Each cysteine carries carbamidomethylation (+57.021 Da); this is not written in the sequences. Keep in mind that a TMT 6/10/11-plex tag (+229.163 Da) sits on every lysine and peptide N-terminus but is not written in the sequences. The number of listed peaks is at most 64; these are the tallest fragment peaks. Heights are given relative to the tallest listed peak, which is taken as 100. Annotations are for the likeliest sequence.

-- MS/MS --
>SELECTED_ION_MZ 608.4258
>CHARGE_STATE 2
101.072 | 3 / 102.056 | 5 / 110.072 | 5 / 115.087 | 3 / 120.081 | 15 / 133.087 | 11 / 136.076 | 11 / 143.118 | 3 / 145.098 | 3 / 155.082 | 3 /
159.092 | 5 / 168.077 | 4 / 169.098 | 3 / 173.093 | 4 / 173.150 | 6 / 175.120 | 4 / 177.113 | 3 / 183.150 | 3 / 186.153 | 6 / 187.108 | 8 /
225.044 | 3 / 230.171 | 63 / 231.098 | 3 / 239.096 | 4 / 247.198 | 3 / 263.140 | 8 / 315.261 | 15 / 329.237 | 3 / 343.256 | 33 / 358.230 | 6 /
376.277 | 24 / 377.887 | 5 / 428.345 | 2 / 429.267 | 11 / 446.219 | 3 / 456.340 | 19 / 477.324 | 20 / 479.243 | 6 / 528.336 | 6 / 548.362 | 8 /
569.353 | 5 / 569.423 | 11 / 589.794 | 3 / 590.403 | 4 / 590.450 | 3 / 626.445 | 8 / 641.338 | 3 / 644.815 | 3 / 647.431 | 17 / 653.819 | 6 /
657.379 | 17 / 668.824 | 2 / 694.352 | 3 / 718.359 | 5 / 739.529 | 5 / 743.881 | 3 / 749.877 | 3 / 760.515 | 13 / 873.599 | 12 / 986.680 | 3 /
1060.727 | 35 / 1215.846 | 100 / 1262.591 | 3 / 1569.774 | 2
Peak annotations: 230.171 intact tag | 315.261 a1 | 343.256 b1 | 376.277 y1 | 428.345 a2 | 456.340 b2 | 477.324 y2 | 569.423 b3 | 590.403 y3 | 626.445 b4 | 647.431 y4 | 739.529 b5 | 760.515 y5 | 873.599 y6 | 1215.846 precursor
Best candidate: LLLGITK
Estimated confidence: very high, 99%
PTMs: only the fixed ones
Theoretical neutral mass: 1214.8368 Da
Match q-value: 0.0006
Protein match: DNA-directed RNA polymerase subunit beta' (rpoC, Q0K607)
Residues: 1311-1317
Precursor neutral mass: 1214.837 Da
Termini: one end was not made by the enzyme

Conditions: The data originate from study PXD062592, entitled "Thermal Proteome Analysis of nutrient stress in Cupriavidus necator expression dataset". The sample is from Cupriavidus necator H16. The sample: strain: H16; material: cells. The digesting enzyme was trypsin. The mass spectrometer was Q Exactive. Processing: isotope clusters collapsed and converted to charge 1; other peaks left as measured.